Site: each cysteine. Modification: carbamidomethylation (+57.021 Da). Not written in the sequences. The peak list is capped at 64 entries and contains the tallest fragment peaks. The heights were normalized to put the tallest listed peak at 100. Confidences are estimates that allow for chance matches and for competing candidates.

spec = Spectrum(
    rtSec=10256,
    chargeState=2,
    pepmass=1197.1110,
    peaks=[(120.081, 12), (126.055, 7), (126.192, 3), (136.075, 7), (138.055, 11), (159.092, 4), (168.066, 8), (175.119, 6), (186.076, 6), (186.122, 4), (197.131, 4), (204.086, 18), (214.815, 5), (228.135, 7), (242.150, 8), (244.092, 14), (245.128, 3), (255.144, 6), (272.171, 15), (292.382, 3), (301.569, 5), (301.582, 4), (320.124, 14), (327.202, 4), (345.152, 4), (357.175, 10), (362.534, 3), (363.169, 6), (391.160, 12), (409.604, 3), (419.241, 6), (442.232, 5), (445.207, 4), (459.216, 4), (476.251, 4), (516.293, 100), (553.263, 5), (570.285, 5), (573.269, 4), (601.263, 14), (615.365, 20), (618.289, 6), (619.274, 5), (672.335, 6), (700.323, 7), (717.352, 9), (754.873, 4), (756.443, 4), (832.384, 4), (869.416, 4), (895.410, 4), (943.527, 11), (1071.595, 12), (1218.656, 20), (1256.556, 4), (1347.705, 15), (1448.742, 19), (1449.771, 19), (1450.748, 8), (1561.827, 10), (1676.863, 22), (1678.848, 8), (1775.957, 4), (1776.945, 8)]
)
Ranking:
- FDGALNVDLTEFQTNLVPFPR (99%)
Calculated monoisotopic mass: 2392.2063 Da
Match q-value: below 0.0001
Protein match: Tubulin alpha chain (DPMN_057971, A0A9D4HCW2)
Protein positions: 245-265
Order taken from the database: F1-G3, L5-N6, T14-L16
What each peak is:
ion	m/z
imm F	120.081
y1	175.119
int(LN)	228.135
int(GAL)	242.150
int(DGA)	244.092
int(PF)	245.128
y2-NH3	255.144
y2	272.171
b3	320.124
int(LNV)	327.202
int(DGAL)	357.175
a4	363.169
b4	391.160
y3	419.241
int(LNVD)	442.232
y4	516.293
b6-NH3	601.263
y5	615.365
b6	618.289
b7-NH3	700.323
b7	717.352
b8	832.384
y8	943.527
y9	1071.595
y10	1218.656
y11	1347.705
y12	1448.742
y13	1561.827
y14	1676.863

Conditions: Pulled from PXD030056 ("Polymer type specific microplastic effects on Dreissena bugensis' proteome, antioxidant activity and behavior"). organism=Dreissena rostriformis bugensis. Conditions of this sample: material: digestive gland. Peptides were generated by digestion with trypsin. Acquisition instrument: Q Exactive HF-X.